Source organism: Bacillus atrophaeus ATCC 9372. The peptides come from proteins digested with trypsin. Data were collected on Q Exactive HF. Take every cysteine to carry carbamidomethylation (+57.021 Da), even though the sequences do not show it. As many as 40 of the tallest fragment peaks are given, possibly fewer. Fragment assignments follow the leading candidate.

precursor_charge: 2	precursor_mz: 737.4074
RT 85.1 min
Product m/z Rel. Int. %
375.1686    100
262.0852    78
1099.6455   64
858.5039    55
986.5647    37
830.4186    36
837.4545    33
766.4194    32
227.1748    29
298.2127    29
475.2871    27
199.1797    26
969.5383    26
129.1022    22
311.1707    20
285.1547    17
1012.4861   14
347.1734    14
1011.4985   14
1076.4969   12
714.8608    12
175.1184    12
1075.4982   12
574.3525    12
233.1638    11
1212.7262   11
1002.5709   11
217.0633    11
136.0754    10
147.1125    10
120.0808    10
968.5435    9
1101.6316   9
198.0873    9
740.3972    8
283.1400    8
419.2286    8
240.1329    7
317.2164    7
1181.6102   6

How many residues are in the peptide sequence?
It contains 14 residues.

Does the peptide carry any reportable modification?
Yes, specifically oxidation on M1.

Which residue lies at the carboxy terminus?
K = lysine.

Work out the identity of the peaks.
y1-H2O 129.1022; y1 147.1125; b2-CH4SO 198.0873; int. II-CO 199.1797; int. II 227.1748; b2 262.0852; int. GNL 285.1547; b3-CH4SO 311.1707; y3 317.2164; a3 347.1734; b3 375.1686; y5 475.2871; y6 574.3525; y9 858.5039; y10-H2O 968.5435; y10-NH3 969.5383; y10 986.5647; y11 1099.6455; y12 1212.7262

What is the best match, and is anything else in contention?
- M[Oxidation]NIIQGNLVGTGLK | 99%

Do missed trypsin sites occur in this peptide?
No, none.

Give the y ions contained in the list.
y1, y3, y5, y6, y9, y10, y11 and y12.

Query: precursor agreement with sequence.
Against the calculated m/z of 737.4083, the error is -1.3 ppm.